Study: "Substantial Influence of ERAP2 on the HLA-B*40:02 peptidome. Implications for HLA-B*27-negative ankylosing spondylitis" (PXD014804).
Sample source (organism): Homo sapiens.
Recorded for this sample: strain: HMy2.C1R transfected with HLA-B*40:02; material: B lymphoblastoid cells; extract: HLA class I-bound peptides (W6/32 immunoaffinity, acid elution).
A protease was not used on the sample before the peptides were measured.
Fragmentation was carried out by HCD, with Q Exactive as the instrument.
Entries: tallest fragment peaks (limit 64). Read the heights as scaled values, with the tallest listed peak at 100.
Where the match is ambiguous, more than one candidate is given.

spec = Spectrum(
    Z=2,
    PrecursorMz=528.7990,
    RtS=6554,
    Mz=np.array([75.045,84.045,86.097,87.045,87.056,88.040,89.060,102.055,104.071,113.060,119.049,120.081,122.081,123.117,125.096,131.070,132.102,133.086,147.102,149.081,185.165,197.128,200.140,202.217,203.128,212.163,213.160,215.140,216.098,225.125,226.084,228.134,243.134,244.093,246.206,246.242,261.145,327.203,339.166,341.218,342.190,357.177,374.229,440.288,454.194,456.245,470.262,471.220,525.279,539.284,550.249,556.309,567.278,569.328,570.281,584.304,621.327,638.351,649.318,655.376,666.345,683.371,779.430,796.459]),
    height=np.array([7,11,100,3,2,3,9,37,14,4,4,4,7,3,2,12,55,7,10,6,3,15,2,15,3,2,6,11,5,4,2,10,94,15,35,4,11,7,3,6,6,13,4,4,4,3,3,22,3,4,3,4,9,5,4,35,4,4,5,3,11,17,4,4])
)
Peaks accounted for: 132.10 y1, 261.15 y2, 374.23 y3, 244.09 b2, 357.18 b3, 471.22 b4, 584.30 b5, 683.37 b6, 796.46 b7, 243.13 y2-H2O, 226.08 b2-H2O, 339.17 b3-H2O, 454.19 b4-NH3, 567.28 b5-NH3, 666.35 b6-NH3, 779.43 b7-NH3, 87.06 a1, 216.10 a2, 556.31 a5, 655.38 a6, 185.17 int(IV-CO), 200.14 int(LN-CO), 213.16 int(IV), 228.13 int(LN), 327.20 int(NIV), 341.22 int(LNI), 440.29 int(LNIV), 470.26 int(ELNI), 84.05 E-H2O immonium, 86.10 L/I immonium, 102.06 E immonium
Peptide matches:
  NELNIVLEL (confidence 99%)
Modifications: none
Elemental formula: C47H81N11O16
Calculated mass: 1055.5863 Da
Precursor error: -2.7 ppm
Matched intensity: 69%
Backbone bonds with an ion: 7 of 8
Neutral mass: 1055.583 Da